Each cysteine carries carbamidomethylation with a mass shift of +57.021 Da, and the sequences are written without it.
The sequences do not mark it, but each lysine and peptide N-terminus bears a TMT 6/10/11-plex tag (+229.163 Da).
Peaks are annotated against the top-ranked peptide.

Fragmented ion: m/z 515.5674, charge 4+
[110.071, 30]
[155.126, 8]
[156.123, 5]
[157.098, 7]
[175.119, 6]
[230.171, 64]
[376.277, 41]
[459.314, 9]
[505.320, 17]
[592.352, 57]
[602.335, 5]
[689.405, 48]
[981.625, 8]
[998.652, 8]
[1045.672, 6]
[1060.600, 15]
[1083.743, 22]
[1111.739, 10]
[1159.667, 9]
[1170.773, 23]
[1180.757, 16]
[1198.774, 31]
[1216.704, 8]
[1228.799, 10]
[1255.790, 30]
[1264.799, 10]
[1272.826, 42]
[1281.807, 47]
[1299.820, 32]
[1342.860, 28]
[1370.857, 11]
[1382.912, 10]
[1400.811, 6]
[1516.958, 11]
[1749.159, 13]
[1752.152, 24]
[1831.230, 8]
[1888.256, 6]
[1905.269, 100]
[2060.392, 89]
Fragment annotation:
230.171 → cleaved tag
376.277 → y1
505.320 → y2
592.352 → y3
689.405 → y4
981.625 → b5-NH3
998.652 → b5
1083.743 → a6
1111.739 → b6
1170.773 → a7
1180.757 → b7-H2O
1198.774 → b7
1281.807 → b8-H2O
1299.820 → b8
1342.860 → a9
1370.857 → b9
Suggested sequence: KRPASLSTAPSEK
ID confidence: 0.99
PTMs: only the fixed ones | Molecular formula: C82[13C]12H162N21[15N]3O26 | Theoretical neutral mass: 2058.2406 Da | Precursor mass error: -0.0 ppm | Explained intensity: 50% | Source protein: Centrosomal protein of 131 kDa (CEP131, Q9UPN4) | Measured neutral mass: 2058.240 Da

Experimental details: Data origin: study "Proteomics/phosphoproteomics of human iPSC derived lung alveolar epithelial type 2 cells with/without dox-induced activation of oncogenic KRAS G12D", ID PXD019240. Origin (species): Homo sapiens. Sample conditions: strain: iPSC line with NKX2-1 GFP and SFTPC tdTomato reporters; material: iPSC-derived alveolar epithelial type 2 cells; genotype: doxycycline-inducible KRAS G12D in AAVS1; extract: whole proteome; tmt mix: doxycycline vs vehicle. Digest: trypsin. The data come from Q Exactive HF-X. Peaks come from MaxQuant's processed lists, in which most multiply charged fragments are given as 1+.